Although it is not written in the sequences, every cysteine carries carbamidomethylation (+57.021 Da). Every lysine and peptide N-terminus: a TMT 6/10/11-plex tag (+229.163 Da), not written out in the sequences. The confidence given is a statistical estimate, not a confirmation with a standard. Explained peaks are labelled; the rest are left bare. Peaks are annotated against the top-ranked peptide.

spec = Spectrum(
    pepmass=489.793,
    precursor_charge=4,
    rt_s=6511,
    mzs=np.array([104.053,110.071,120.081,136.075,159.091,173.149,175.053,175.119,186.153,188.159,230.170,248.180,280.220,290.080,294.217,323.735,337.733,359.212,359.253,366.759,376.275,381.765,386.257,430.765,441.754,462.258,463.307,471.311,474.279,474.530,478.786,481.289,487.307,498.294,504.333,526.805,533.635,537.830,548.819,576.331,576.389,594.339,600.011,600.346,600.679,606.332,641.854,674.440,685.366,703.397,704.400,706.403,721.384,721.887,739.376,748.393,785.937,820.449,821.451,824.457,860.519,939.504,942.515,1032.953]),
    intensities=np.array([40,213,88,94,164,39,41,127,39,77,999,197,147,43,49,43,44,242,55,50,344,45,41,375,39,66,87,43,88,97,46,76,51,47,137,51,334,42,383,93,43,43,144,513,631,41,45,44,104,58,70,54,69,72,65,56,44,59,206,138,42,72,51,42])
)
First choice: no peptide assigned
Neutral mass: 1955.143 Da

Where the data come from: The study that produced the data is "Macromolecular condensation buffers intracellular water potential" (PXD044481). Organism: Mus musculus. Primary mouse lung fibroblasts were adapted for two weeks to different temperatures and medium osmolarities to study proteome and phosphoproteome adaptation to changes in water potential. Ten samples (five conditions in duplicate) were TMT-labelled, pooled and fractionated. Sample details: material: primary lung fibroblasts; tmt channels: control, hypoosmotic, hyperosmotic, low temperature, high temperature (duplicates) mixed in one run. Protease used: trypsin. Setup: Q Exactive, HCD.